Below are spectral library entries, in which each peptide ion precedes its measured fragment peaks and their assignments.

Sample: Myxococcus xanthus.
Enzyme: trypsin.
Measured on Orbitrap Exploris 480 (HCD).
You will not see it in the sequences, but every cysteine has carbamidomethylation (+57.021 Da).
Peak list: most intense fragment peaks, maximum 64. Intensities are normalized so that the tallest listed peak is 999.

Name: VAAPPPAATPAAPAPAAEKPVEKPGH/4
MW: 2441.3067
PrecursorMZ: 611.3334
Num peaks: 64
267.157 90
302.675 91
310.151 283 y(3)
337.186 120 int. AAPP
339.201 53 b(4)
341.181 70 int. PAAT
343.186 46
352.191 51
355.069 70
363.203 112 int. APPP
369.177 76 int. PAAE
379.714 48
380.225 67
382.208 66 y(7)++
408.221 101 int. PAAPA
420.230 46
420.563 210 y(12)+++
434.239 158 int. PPPAA
436.252 99 b(5)
438.240 104
454.266 49 int. EKPV
476.592 102 y(14)+++
490.270 51
491.266 51
497.272 83 int. PAAEK
505.274 60 int. PAAPAP
517.278 134
535.287 214 int. PPPAAT
537.275 57
546.297 51 y(10)++
556.301 389 y(17)+++
562.311 68
593.292 55
604.345 179 b(7)
606.328 69
630.340 630 y(12)++
645.855 48
665.363 58
665.860 110 y(13)++
675.382 255 b(8)
677.372 67
696.043 59
696.378 90
702.044 91 y(22)+++
705.386 81 y(14)-H2O++
714.384 999 y(14)++
728.391 92
734.397 149 y(23)+++
749.903 320 y(15)++
756.402 51
758.418 81 b(9)-H2O
763.409 447 y(7)
774.414 132
776.426 200 b(9)
785.422 139 y(16)++
794.413 70
833.947 542 y(17)++
842.462 53
884.476 52 y(18)++
891.507 73 y(8)
1118.622 64
1259.675 122 y(12)
1357.738 50
1427.776 60
Estimated confidence: 99%

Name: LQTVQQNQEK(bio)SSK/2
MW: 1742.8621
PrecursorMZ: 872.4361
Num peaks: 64
257.126 44 int. QQ
299.173 49
308.161 43
310.159 91
311.170 50 int. QTV-H2O
321.177 522 y(3)
325.187 402 b(3)-H2O
326.172 54 b(3)-NH3
329.182 120 int. QTV
339.168 51
343.198 548 b(3)
396.261 102
414.271 69 a(4)
424.255 369 b(4)-H2O
442.268 139 b(4)
457.243 50 int. QTVQ
552.317 86 b(5)-H2O
570.326 86 b(5)
612.281 37 int. QEK(bio)
634.296 42
634.791 49
642.803 117 y(9)-H2O++
643.299 135 y(9)-NH3++
651.809 240 y(9)++
675.349 282 y(4)
680.374 41 b(6)-H2O
681.363 42 b(6)-NH3
698.380 67 b(6)
701.341 78 y(10)++
726.337 48
742.870 45
743.360 93 y(11)-NH3++
751.867 197 y(11)++
786.388 37 y(5)-H2O
798.385 48
804.392 256 y(5)
806.891 67 y(12)-H2O++
807.386 78 y(12)-NH3++
812.434 37 b(7)
815.898 66 y(12)++
846.416 62
854.435 50
854.921 221
863.434 301 precursor-H2O++
863.930 394 precursor-NH3++
914.457 41
915.420 67 y(6)-NH3
932.452 236 y(6)
940.489 43 b(8)
1029.479 46
1046.494 596 y(7)
1069.532 47 b(9)
1156.552 58 y(8)-H2O
1157.525 243 y(8)-NH3
1174.553 634 y(8)
1267.580 48
1268.582 51
1284.593 100 y(9)-H2O
1285.588 403 y(9)-NH3
1302.610 999 y(9)
1401.680 349 y(10)
1423.698 80 b(10)
1485.706 98 y(11)-NH3
1502.727 721 y(11)
Estimated confidence: 90%

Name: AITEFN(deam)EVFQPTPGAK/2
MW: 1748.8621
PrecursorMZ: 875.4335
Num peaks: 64
268.166 261 b(3)-H2O
284.187 133
286.176 408 b(3)
298.139 323
316.152 151
372.225 719 y(4)
378.164 156 int. TEF
397.208 258 b(4)-H2O
407.153 150
411.226 143
413.167 574
415.220 148 b(4)
429.235 559
431.179 420
498.253 242
516.266 227
525.269 126
526.249 952
534.296 140
544.265 808
570.325 848 y(6)
597.304 120
615.306 200
657.341 330
660.326 185
667.335 141
668.340 364 y(12)++
681.359 215 y(7)-NH3
710.372 157
728.372 220
774.395 187
794.396 295
845.454 521 y(8)
856.445 223
857.429 145
857.910 131
864.424 179
865.925 171
866.414 160
866.922 396 precursor-NH3++
944.519 505 y(9)
951.459 322
969.514 356
1049.536 438
1050.525 227
1064.533 195
1068.587 308
1073.553 152 y(10)
1133.559 124
1134.542 144
1153.531 334
1154.496 174
1188.586 999 y(11)
1215.664 192
1293.637 160
1308.530 130
1321.619 541
1335.657 727 y(12)
1344.695 238
1447.764 131
1464.725 183
1533.697 800
1565.752 221 y(14)
1604.749 164
Estimated confidence: 99%